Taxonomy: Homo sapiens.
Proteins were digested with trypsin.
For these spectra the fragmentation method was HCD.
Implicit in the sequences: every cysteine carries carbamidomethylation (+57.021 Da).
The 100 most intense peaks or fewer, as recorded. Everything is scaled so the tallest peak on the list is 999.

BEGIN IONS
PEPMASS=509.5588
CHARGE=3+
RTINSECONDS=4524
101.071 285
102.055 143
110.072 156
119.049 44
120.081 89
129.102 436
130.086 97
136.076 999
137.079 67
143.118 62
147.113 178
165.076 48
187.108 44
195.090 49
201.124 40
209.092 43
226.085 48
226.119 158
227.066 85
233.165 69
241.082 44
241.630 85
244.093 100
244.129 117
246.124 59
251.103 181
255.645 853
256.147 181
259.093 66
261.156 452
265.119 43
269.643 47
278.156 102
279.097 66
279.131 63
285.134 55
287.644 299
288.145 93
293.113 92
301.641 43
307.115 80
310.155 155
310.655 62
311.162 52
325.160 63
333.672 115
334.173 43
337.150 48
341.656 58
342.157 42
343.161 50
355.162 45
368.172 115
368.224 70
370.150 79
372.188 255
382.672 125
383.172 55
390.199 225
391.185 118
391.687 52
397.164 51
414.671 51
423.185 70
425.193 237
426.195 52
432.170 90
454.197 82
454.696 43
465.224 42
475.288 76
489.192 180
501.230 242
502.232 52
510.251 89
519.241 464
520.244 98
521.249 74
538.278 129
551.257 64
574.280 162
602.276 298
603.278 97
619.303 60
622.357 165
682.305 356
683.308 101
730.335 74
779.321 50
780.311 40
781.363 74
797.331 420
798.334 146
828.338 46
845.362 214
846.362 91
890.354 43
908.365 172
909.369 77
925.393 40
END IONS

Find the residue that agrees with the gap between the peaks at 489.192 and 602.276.
The spacing of 113.084 matches leucine or isoleucine (L/I), whose residue mass is 113.084.

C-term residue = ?
It is lysine (K).

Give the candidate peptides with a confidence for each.
M[Oxidation]FHGIQDYEENK (near certain, 99%)

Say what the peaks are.
147.11 (y1), 261.16 (y2), 390.20 (y3), 519.24 (y4), 682.31 (y5), 341.66 (y5(2+)), 797.33 (y6), 925.39 (y7), 432.17 (b3), 489.19 (b4), 602.28 (b5), 301.64 (b5(2+)), 730.34 (b6), 845.36 (b7), 423.19 (b7(2+)), 129.10 (y1-H2O), 130.09 (y1-NH3), 244.13 (y2-NH3), 372.19 (y3-H2O), 501.23 (y4-H2O), 779.32 (y6-H2O), 780.31 (y6-NH3), 908.37 (y7-NH3), 454.20 (y7-H2O(2+)), 368.17 (b3-CH4SO), 425.19 (b4-CH4SO), 538.28 (b5-CH4SO), 781.36 (b7-CH4SO), 828.34 (b7-NH3), 414.67 (b7-NH3(2+)), 574.28 (a5), 195.09 (int. HG), 241.08 (int. EE-H2O), 244.09 (int. QD), 251.10 (int. DY-CO), 259.09 (int. EE), 265.12 (int. YE-CO), 279.10 (int. DY), 285.13 (int. FH), 293.11 (int. YE), 342.16 (int. FHG), 520.24 (int. IQDY), 101.07 (immonium Q), 102.06 (immonium E), 110.07 (immonium H), 120.08 (immonium F), 136.08 (immonium Y), 137.08 (immonium Y 13C), 426.20 (b4-CH4SO 13C), 454.70 (y7-H2O(2+) 13C), 502.23 (y4-H2O 13C), 603.28 (b5 13C), 683.31 (y5 13C), 798.33 (y6 13C), 846.36 (b7 13C), 909.37 (y7-NH3 13C)

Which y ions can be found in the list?
y1, y2, y3, y4, y5, y6 and y7.

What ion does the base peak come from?
For m/z 136.076, the assignment is immonium Y: the immonium ion of tyrosine.

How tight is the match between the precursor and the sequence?
The expected m/z is 509.5575, making the error +2.5 ppm.

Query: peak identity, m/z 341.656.
Assignment for m/z 341.656: y5(2+), i.e. the last 5 residues (YEENK), charge 2+.